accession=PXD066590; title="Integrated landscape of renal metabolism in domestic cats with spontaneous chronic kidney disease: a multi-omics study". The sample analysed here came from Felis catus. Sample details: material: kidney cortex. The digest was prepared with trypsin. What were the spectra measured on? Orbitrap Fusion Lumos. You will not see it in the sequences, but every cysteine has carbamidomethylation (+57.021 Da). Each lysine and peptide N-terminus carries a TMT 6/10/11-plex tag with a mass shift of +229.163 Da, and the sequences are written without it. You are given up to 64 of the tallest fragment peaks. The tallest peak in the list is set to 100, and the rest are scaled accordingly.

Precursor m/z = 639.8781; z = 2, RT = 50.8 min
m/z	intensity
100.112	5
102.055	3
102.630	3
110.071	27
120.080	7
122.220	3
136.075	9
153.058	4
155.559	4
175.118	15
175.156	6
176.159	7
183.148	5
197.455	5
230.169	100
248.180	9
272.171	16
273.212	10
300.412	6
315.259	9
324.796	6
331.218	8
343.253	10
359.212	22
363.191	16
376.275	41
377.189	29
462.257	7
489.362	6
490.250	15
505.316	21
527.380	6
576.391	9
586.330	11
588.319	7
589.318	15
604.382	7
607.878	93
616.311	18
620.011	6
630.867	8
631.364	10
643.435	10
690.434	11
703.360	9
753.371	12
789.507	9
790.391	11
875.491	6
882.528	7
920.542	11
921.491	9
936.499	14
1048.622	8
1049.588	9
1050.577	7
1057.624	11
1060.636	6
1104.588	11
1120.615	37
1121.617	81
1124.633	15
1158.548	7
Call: EMVNSLK, probability 99%
PTMs: only the fixed ones | Monoisotopic mass: 1277.7419 Da | Matched intensity: 32% | Bonds covered: 6 of 6 | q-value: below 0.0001 | From protein: Fibrinogen C-terminal domain-containing protein (FGL2, A0ABI7ZCD3) | Protein's organism: Felis catus | Stretches of unproven order: none
Fragment matches: 230.17: tag ion; 376.28: y1; 359.21: b1; 589.32: b3; 490.25: b2; 920.54: y6; 790.39: b5; 690.43: y4; 631.36: precursor-NH3^2+; 789.51: y5; 703.36: b4; 576.39: y3; 331.22: a1; 630.87: precursor-H2O^2+; 462.26: a2; 489.36: y2; 102.06: Imm-E